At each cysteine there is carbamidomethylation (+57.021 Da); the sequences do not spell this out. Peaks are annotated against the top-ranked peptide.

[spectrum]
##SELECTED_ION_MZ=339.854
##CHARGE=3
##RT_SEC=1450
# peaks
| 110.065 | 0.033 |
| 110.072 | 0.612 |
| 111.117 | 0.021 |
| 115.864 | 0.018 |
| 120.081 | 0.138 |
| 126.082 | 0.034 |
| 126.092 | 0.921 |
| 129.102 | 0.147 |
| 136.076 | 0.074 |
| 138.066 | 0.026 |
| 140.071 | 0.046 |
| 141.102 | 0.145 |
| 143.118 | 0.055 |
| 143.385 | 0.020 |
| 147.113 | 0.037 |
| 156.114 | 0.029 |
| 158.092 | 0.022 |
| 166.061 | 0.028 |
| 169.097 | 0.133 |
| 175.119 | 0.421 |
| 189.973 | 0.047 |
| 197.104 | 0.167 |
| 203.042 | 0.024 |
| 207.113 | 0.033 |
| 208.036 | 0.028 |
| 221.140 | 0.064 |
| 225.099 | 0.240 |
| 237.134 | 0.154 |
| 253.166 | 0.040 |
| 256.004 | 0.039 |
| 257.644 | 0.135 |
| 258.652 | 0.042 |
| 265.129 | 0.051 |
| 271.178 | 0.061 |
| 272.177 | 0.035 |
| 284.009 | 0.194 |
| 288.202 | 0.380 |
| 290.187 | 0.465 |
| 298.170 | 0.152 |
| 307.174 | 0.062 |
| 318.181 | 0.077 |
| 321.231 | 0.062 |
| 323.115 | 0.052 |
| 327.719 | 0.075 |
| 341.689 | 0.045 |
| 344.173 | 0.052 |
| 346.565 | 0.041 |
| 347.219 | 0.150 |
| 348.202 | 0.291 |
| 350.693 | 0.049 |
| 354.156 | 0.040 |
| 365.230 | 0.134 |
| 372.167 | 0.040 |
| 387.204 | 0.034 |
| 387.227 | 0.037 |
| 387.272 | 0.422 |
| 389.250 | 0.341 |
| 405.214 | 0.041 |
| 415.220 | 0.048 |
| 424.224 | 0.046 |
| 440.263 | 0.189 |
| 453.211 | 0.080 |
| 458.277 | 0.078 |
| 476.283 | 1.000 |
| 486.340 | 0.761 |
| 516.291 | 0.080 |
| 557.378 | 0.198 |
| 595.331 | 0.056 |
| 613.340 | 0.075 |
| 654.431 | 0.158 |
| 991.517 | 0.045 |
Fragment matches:
  175.119 y1 +R
  288.202 y2 +L
  389.250 y3 +T
  476.283 y4 +S
  613.340 y5 +H
  307.174 y5²⁺
  350.693 y6²⁺ +S
  424.224 y7²⁺ +F
  318.181 b2 +[Acetyl]-KF
  405.214 b3 +S
  158.092 y1-NH3
  271.178 y2-NH3
  458.277 y4-H2O
  595.331 y5-H2O
  298.170 y5-H2O²⁺
  341.689 y6-H2O²⁺
  415.220 y7-H2O²⁺
  387.204 b3-H2O
  143.118 a1
  290.187 a2
  197.104 SH-CO internal
  225.099 SH internal
  354.156 FSH-H2O internal
  372.167 FSH internal
  110.072 imm H
  120.081 imm F
Likeliest peptide: [Acetyl]-KFSHSTLR
How sure: 90%
Alternative assignments: K[Acetyl]FSHSTLR (prob. 5%)
These differ only in where the modification sits.
Formula: C45H72N14O13
Calculated mass: 1016.5403 Da
Intensity explained: 47%
Backbone bonds with an ion: 7 of 7
Organism: Homo sapiens

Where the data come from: Organism of origin: Homo sapiens. Enzyme used for proteolysis: trypsin. Fragmentation was carried out by HCD.